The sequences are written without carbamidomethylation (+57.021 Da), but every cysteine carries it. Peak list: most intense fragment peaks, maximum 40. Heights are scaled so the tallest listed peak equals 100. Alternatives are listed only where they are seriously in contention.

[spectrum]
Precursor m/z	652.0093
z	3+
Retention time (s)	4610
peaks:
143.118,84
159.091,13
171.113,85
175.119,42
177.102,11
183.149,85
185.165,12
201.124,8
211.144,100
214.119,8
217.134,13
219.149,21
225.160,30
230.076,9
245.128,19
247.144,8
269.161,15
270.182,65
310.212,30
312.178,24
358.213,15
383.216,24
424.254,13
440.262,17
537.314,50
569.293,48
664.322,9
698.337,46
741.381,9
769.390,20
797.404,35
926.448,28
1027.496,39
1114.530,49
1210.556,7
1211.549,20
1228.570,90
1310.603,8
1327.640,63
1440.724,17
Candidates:
1. GLVFPLVNSTEVEWAHR [almost certain]
PTMs: none | Calculated monoisotopic mass: 1953.0108 Da | Bond coverage: 15 of 16 | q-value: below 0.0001 | Protein: Cytochrome c oxidase subunit 1 (COX1, A0A1P8NLX2) | Residues: 562-578 | Protein's organism: Dreissena polymorpha | Order not fixed by the main ion series: G1-L2
Peak assignments: y1 +R = 175.119 | y2 +H = 312.178 | y3 +A = 383.216 | y4 +W = 569.293 | y5 +E = 698.337 | y6 +V = 797.404 | y7 +E = 926.448 | y8 +T = 1027.496 | y9 +S = 1114.530 | y10 +N = 1228.570 | y11 +V = 1327.640 | y11(2+) = 664.322 | y12 +L = 1440.724 | y13(2+) +P = 769.390 | b2 +GL = 171.113 | b3 +V = 270.182 | y10-H2O = 1210.556 | y10-NH3 = 1211.549 | y11-NH3 = 1310.603 | a2 = 143.118 | int. PL-CO = 183.149 | int. PL = 211.144 | int. VN = 214.119 | int. FP-CO = 217.134 | int. VF-CO = 219.149 | int. FP = 245.128 | int. VF = 247.144 | int. PLV = 310.212 | int. FPL = 358.213 | int. PLVN = 424.254 | immonium W = 159.091

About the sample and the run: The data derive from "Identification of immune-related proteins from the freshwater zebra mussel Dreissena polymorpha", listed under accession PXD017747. Species: Dreissena polymorpha. The digestion used trypsin. Recorded on Q Exactive HF.